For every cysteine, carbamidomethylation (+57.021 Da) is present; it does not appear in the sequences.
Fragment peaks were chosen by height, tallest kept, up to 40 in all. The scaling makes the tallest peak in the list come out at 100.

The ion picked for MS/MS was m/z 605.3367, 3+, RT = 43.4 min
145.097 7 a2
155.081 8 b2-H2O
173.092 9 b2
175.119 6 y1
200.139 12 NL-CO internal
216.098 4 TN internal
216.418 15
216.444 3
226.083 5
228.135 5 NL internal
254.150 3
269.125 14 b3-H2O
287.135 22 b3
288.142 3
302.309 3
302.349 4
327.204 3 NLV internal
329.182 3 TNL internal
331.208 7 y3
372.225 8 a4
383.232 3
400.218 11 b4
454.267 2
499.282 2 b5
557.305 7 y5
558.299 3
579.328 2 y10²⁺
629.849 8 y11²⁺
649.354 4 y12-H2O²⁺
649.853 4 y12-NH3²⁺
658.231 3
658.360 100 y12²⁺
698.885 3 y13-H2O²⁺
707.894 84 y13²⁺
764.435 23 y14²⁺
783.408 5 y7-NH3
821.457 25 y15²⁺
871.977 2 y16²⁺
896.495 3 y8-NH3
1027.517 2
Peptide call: ATNLVGTLMLSRPEVGR (prob. 0.99)
Modifications: none
Precursor error: +0.1 ppm
Share of listed intensity explained: 89%
Cleavages seen: 10 of 16
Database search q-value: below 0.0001
Measured neutral mass: 1812.988 Da
Residues the ladder does not order: L8-R12, P13-E14, V15-G16

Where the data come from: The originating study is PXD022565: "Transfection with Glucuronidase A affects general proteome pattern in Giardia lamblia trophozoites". Species: Giardia duodenalis assemblage B. Conditions of this sample: strain: WBC6; material: trophozoites; genotype: wild type (untransfected); medium: modified TYI-S-33. Digestion was done with trypsin. The spectra come from Q Exactive HF, and fragmentation was by HCD.